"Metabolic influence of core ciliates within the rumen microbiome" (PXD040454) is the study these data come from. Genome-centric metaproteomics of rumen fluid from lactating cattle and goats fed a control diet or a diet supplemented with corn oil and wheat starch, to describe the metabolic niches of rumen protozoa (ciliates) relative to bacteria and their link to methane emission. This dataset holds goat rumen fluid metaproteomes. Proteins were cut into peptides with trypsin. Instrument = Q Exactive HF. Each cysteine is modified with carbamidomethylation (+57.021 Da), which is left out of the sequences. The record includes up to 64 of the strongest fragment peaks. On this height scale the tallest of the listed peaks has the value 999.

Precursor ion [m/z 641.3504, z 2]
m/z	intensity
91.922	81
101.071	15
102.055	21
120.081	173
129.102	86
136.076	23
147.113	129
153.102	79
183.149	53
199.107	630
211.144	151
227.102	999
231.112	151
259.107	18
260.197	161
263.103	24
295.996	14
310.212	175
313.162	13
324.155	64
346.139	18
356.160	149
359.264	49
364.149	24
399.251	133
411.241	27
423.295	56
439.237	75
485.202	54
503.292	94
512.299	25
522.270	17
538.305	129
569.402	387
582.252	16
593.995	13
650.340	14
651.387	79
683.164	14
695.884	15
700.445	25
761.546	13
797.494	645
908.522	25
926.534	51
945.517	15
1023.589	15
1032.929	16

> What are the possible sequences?
* [Gln->pyro-Glu]-QFPEPMPLVLK (confident, 99%)

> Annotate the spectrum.
101.071 = Imm-Q | 102.055 = Imm-E | 120.081 = Imm-F | 129.102 = y_1-H2O+ | 147.113 = y_1+ | 183.149 = internal PL-CO | 199.107 = internal PE-CO | 211.144 = internal PL | 227.102 = internal PE | 231.112 = a_2+ | 259.107 = b_2+ | 260.197 = y_2+ | 310.212 = internal PLV | 324.155 = internal PEP | 356.160 = b_3+ | 359.264 = y_3+ | 399.251 = y_7++ | 423.295 = internal PLVL | 439.237 = internal PMPL | 485.202 = b_4+ | 503.292 = y_9-H2O++ | 512.299 = y_9++ | 538.305 = internal PMPLV | 569.402 = y_5+ | 582.252 = b_5+ | 651.387 = internal PMPLVL | 700.445 = y_6+ | 797.494 = y_7+ | 908.522 = y_8-H2O+ | 926.534 = y_8+ | 1023.589 = y_9+

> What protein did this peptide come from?
BPI fold containing family B member 2 (BPIFB2, A0A452G941), residues 308 to 318.